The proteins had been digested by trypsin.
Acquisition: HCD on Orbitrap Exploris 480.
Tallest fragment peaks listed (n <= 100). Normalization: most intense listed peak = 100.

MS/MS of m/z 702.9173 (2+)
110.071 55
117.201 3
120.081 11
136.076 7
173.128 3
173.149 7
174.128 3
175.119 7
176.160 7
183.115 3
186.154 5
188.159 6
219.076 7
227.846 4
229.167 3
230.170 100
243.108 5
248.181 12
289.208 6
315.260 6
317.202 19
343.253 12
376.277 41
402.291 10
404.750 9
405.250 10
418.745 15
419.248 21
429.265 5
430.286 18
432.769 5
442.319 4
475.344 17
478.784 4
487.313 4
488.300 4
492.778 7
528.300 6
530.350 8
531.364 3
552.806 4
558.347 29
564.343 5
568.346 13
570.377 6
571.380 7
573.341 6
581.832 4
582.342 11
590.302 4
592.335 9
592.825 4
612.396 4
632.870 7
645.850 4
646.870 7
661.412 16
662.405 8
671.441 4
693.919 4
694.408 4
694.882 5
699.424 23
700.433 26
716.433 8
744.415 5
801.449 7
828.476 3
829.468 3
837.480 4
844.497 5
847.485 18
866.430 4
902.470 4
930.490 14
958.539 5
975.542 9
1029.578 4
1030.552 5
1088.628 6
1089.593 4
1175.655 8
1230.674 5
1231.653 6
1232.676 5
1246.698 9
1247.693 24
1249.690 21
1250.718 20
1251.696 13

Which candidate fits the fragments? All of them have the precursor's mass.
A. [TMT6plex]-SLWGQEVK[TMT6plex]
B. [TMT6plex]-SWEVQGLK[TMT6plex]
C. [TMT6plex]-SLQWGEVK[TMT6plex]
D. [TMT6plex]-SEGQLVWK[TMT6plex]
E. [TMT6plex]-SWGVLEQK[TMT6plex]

C, i.e. [TMT6plex]-SLQWGEVK[TMT6plex]. Matching b and y ions: 8 for A, 3 for B, 12 for C, 5 for D and 3 for E.

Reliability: 99%
Fragment matches: {"tag ion": 230.170, "a1": 289.208, "b1": 317.202, "y1": 376.277, "a2": 402.291, "b2": 430.286, "y2": 475.344, "a3": 530.350, "b3": 558.347, "y4": 661.412, "precursor-H2O^2+": 693.919, "precursor-NH3^2+": 694.408, "a4": 716.433, "b4": 744.415, "b5": 801.449, "y5-H2O": 829.468, "y5": 847.485, "b6": 930.490, "y6": 975.542, "y7": 1088.628}